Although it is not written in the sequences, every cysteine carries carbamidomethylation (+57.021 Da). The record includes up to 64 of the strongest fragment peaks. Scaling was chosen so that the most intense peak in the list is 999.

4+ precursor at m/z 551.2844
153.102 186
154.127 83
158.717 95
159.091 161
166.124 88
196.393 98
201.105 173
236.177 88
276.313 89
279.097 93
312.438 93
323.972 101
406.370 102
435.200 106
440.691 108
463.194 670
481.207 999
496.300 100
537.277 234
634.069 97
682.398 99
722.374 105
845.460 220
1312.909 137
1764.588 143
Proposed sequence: DVSHFLYGPLPMYSVHALR
Conf.: 60%
Measured neutral mass: 2201.108 Da
Labelled peaks: y4 496.300, y9^2 537.277, y6 682.398, y7 845.460

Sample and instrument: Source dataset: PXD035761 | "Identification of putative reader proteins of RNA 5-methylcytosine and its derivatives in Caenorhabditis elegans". Taxonomy: Caenorhabditis elegans. The sample: material: whole worm lysate, RNA bait pulldown; time: gravid adult; medium: NGM plates with E. coli HB101. Protein cleavage by trypsin. Data were collected on Q Exactive. Fragments with a clear isotope pattern were recalculated as singly charged ions.